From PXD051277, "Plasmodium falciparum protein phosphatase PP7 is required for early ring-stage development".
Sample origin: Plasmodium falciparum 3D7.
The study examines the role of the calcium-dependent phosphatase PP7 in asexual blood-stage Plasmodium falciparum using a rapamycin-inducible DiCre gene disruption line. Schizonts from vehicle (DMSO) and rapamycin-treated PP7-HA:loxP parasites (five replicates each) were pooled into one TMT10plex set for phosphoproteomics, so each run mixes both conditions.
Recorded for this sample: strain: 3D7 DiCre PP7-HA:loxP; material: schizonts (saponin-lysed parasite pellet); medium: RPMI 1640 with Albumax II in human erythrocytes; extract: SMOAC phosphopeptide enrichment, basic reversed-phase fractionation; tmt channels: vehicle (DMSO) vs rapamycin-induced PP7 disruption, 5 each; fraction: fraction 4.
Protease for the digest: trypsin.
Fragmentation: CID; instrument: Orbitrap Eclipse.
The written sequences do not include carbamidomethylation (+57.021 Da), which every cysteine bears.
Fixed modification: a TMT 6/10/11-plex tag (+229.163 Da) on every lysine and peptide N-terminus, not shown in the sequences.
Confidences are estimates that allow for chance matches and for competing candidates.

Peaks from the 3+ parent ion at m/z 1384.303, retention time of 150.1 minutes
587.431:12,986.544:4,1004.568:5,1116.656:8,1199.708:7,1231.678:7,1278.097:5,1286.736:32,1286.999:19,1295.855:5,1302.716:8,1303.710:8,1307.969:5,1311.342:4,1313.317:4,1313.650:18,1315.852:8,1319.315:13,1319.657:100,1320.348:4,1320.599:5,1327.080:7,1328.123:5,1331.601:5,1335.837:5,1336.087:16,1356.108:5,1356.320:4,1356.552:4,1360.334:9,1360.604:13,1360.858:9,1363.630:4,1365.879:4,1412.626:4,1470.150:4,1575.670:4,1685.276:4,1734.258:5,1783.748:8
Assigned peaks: y7 1116.656, y8 1231.678, y9 1302.716, b1 587.431, y6-NH3 986.544, y9 isotope 1303.710
First choice: KPLSIEESFENS(ph)EES(ph)EES(ph)VADIQQLEEK
Estimated probability: 0.05
Other possibilities: KPLS(ph)IEESFENS(ph)EESEES(ph)VADIQQLEEK (0.05); KPLS(ph)IEESFENSEES(ph)EES(ph)VADIQQLEEK (0.05); KPLSIEES(ph)FENS(ph)EESEES(ph)VADIQQLEEK (0.05)
Measured neutral mass: 4149.887 Da